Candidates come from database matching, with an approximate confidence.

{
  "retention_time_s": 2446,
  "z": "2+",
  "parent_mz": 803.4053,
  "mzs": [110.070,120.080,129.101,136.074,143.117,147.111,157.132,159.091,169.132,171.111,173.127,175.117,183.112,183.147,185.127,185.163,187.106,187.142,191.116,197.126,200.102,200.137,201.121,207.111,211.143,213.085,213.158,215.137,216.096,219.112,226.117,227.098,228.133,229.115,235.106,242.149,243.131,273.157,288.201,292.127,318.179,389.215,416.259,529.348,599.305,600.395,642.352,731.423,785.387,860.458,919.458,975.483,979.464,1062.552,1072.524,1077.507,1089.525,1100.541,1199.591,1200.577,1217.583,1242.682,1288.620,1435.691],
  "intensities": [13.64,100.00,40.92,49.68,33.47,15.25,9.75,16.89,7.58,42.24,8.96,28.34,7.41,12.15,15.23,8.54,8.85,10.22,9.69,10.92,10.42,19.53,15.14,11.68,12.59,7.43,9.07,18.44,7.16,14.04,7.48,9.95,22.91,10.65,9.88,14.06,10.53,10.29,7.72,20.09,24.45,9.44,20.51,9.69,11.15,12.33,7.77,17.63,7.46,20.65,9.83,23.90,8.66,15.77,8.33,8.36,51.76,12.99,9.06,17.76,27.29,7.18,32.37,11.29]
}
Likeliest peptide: AVFAQNDEMALGALR
Confidence: 99%
Mods: none | Calculated monoisotopic mass: 1604.7981 Da | Precursor error: -1.3 ppm | Matched intensity: 48% | Cleavages seen: 10 of 14 | Specificity: one end was not made by the enzyme | Order taken from the database: A1-V2, M9-L11, G12-A13
Ions assigned: 120.080 = Imm-F, 143.117 = a_2, 157.132 = int(AL-28), 171.111 = b_2, 175.117 = y_1, 185.127 = int(AL), 191.116 = int(FA-28), 200.102 = int(AQ), 219.112 = int(FA), 242.149 = int(ALG), 288.201 = y_2, 318.179 = b_3, 389.215 = b_4, 416.259 = y_4, 731.423 = y_7, 860.458 = y_8, 975.483 = y_9, 1089.525 = y_10, 1217.583 = y_11, 1288.620 = y_12, 1435.691 = y_13

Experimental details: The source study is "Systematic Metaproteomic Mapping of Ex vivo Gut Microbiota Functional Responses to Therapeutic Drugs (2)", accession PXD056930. Conditions of this sample: organism: human gut metagenome; material: feces (ex vivo cultured gut microbiota). Digestion of the proteins employed trypsin. Instrument: Orbitrap Exploris 480; fragmentation: HCD.